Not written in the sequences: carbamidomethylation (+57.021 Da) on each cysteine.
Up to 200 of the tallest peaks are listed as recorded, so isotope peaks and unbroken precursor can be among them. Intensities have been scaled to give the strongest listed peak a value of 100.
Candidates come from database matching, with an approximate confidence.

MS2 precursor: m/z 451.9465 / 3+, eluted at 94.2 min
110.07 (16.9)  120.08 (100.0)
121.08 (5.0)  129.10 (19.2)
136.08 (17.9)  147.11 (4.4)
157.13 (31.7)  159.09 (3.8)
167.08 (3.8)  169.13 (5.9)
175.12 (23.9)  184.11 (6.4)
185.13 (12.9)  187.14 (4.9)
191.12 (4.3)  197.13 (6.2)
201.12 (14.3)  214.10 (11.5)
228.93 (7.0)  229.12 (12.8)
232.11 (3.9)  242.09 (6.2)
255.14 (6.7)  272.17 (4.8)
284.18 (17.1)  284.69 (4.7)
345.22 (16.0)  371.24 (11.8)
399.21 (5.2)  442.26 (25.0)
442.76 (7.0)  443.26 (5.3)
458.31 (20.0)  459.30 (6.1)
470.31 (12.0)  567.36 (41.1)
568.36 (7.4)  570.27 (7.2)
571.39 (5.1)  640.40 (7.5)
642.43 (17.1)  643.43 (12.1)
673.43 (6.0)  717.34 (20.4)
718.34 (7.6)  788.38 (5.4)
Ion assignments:
175.12 y1 +R
272.17 y2 +P
371.24 y3 +V
470.31 y4 +V
567.36 y5 +P
284.18 y5(2+)
640.40 b6
255.14 y2-NH3
197.13 b2-H2O
187.14 a2
201.12 int. TV
120.08 F immonium
121.08 F immonium iso1
284.69 y5(2+) iso1
568.36 y5 iso1
Proposed peptide: TLKPTVFPVVPR, 99%
Mods: none | Molecular formula: C65H108N16O15 | Calculated mass: 1352.8180 Da | Mass error: -0.2 ppm | Taxon: Caenorhabditis elegans | Observed mass: 1352.818 Da | Residues the ladder does not order: T1-V6

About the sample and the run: Biological source: Caenorhabditis elegans. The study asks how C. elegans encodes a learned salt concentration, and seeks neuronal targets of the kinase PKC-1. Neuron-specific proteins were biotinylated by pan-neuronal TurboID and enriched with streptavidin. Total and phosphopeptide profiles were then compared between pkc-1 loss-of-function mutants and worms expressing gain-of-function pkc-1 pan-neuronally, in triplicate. Recorded for this sample: material: whole animals, neuronal proteins labelled by TurboID; genotype: pan-neuronal pkc-1(A160E) gain of function; pan-neuronal TurboID; time: young adult; extract: streptavidin-enriched proteins, total peptides. Protein digestion was performed with trypsin. Mass spectrometer Q Exactive HF, fragmentation HCD.